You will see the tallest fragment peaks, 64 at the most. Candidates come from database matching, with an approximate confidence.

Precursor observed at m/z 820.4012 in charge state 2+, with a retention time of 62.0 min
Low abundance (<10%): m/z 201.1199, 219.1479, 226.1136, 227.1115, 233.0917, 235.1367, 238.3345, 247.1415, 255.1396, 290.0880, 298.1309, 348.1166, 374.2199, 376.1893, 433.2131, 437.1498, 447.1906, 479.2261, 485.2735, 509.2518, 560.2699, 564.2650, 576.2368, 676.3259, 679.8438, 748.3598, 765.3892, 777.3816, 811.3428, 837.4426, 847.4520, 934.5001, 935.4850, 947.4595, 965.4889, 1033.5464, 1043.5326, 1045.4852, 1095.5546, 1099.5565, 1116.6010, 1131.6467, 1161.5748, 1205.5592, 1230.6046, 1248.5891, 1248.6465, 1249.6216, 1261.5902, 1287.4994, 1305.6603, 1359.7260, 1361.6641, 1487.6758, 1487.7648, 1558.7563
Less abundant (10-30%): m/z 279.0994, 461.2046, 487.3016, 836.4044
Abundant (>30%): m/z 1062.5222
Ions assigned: 374.2199 (y3 +AQR); 487.3016 (y4 +L); 765.3892 (y6 +YD); 965.4889 (y8 +EA); 1062.5222 (y9 +P); 1161.5748 (y10 +V); 1248.6465 (y11 +S); 279.0994 (b2 +YD); 748.3598 (y6-NH3); 947.4595 (y8-H2O); 1045.4852 (y9-NH3); 1230.6046 (y11-H2O); 461.2046 (b4-H2O); 560.2699 (b5-H2O); 1248.5891 (b11-H2O); 576.2368 (internal PEAYD)
Leading candidate: YDLSVPEAYDLAQR
Probability: 99%
Runners-up: none close
PTMs: none; Chemical formula: C73H110N18O25; Monoisotopic mass: 1638.7890 Da; Mass error: -0.7 ppm; Intensity explained: 55%; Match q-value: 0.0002; Measured neutral mass: 1638.788 Da; Order not fixed by the main ion series: Y1-D2, E7-A8, Y9-D10, A12-R14

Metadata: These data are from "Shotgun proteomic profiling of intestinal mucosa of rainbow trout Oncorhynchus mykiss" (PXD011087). Species sampled: Oncorhynchus mykiss. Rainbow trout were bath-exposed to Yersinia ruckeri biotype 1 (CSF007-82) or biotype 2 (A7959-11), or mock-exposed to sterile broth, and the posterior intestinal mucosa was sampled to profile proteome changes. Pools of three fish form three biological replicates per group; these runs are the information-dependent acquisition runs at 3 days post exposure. Experimental condition: material: posterior intestinal mucosa; treatment: Yersinia ruckeri biotype 1 (CSF007-82) bath exposure; time: 3 days post exposure; extract: FASP tryptic digest. Protein cleavage by trypsin. What were the spectra measured on? TripleTOF 5600.